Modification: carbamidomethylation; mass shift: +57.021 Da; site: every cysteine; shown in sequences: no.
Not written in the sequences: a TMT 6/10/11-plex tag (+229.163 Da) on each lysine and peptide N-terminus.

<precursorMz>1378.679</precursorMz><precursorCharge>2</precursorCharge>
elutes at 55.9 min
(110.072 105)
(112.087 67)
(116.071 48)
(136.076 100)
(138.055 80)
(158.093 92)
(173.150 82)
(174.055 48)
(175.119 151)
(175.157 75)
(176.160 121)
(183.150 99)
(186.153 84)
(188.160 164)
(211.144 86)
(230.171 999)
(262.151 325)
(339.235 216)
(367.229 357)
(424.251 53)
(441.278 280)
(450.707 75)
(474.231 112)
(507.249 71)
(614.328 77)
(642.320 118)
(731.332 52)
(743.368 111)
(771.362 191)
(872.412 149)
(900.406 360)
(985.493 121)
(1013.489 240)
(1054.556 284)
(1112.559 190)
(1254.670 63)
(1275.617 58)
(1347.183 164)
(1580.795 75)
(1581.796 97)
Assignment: HGW(diox)EELVYYTVPLIQEM(ox)ESR
Conf.: more likely than not
Close rivals: HGW(diox)EELVYYTVP(ox)LIQEMESR [less likely]
Protein match: Protein NipSnap homolog 2 (Nipsnap2, O55126) | Protein positions: 251-270 | Protein's organism: Mus musculus
What each peak is under the best match: 230.171 cleaved tag | 900.406 b5 | 367.229 b1 | 262.151 y2 | 1054.556 y9-64 | 1013.489 b6 | 339.235 a1 | 771.362 b4 | 1112.559 b7 | 175.119 y1 | 872.412 a5 | 985.493 a6 | 642.320 b3 | 474.231 y4-64 | 743.368 a4 | 110.072 immonium H | 136.076 immonium Y | 183.150 int PL-28 | 1581.796 y13-64 iso1 | 158.093 y1-17 | 211.144 int PL | 614.328 a3 | 1580.795 y13-64 | 112.087 immonium R-17 | 1254.670 y11-64 | 1275.617 b8 | 424.251 b2 | 731.332 y6-64

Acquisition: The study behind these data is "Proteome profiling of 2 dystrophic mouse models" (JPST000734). The sample is from Mus musculus. The digesting enzyme was trypsin. Mass spectrometer Q Exactive, fragmentation HCD.